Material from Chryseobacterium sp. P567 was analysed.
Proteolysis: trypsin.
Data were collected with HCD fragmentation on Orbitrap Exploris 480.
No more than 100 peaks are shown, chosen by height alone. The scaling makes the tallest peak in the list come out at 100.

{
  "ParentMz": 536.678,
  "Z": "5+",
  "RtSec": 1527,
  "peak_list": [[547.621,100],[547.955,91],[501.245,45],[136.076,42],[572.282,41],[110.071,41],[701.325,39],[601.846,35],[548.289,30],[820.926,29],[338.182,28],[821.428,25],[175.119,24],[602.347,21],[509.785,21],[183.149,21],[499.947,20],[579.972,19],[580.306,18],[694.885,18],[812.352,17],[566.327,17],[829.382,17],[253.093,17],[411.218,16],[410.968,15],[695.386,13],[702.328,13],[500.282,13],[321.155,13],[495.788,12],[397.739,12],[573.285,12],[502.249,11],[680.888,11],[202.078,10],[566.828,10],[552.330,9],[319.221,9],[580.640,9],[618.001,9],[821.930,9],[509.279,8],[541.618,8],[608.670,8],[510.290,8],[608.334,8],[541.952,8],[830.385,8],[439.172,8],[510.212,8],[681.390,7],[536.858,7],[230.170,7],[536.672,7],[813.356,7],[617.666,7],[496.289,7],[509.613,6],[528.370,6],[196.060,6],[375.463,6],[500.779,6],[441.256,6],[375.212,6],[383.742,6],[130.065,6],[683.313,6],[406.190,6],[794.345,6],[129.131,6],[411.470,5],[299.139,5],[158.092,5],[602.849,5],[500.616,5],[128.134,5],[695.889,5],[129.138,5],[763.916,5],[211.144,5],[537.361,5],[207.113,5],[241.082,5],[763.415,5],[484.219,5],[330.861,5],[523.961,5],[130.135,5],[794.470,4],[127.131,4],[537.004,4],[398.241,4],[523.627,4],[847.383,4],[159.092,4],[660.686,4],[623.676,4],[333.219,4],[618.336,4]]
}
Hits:
1. LGK(tmt)HESHLAWHDPLQEAYYR | near certain, 99%
Theoretical neutral mass: 2678.3557 Da
Bond coverage: 17 of 19
Source protein: OmpA family protein (EU348_05915, A0A411DK75)
Identified fragments: 110.071 is H immonium | 127.131 is reporter | 128.134 is reporter | 129.131 is reporter | 129.138 is reporter | 130.135 is reporter | 136.076 is Y immonium | 158.092 is y(1)-NH3+ | 159.092 is W immonium | 175.119 is y(1)+ | 183.149 is int(PL-CO) | 211.144 is int(PL) | 230.170 is tag ion | 253.093 is int(HD) | 321.155 is y(2)-NH3+ | 333.219 is b(4)++ | 338.182 is y(2)+ | 397.739 is b(5)++ | 398.241 is b(5)++ 13C | 406.190 is y(6)-H2O++ | 439.172 is int(WHD) | 441.256 is b(6)++ | 484.219 is y(3)-NH3+ | 501.245 is y(3)+ | 502.249 is y(3)+ 13C | 509.279 is b(11)+++ | 509.613 is b(11)+++ 13C | 509.785 is b(7)++ | 510.212 is int(AWHD) | 510.290 is b(7)++ 13C | 528.370 is b(3)+ | 547.621 is b(12)+++ | 547.955 is b(12)+++ 13C | 548.289 is b(12)+++ 13C2 | 566.327 is b(8)++ | 566.828 is b(8)++ 13C | 572.282 is y(4)+ | 573.285 is y(4)+ 13C | 579.972 is b(13)+++ | 580.306 is b(13)+++ 13C | 580.640 is b(13)+++ 13C2 | 601.846 is b(9)++ | 602.347 is b(9)++ 13C | 602.849 is b(9)++ 13C2 | 617.666 is b(14)+++ | 618.001 is b(14)+++ 13C | 618.336 is b(14)+++ 13C2 | 681.390 is int(GK(tmt)HE) | 683.313 is y(5)-H2O+ | 694.885 is b(10)++ | 695.386 is b(10)++ 13C | 695.889 is b(10)++ 13C2 | 701.325 is y(5)+ | 702.328 is y(5)+ 13C | 763.415 is b(11)++ | 763.916 is b(11)++ 13C | 794.470 is b(5)+ | 812.352 is y(6)-NH3+ | 813.356 is y(6)-NH3+ 13C | 820.926 is b(12)++ | 821.428 is b(12)++ 13C | 821.930 is b(12)++ 13C2 | 829.382 is y(6)+ | 830.385 is y(6)+ 13C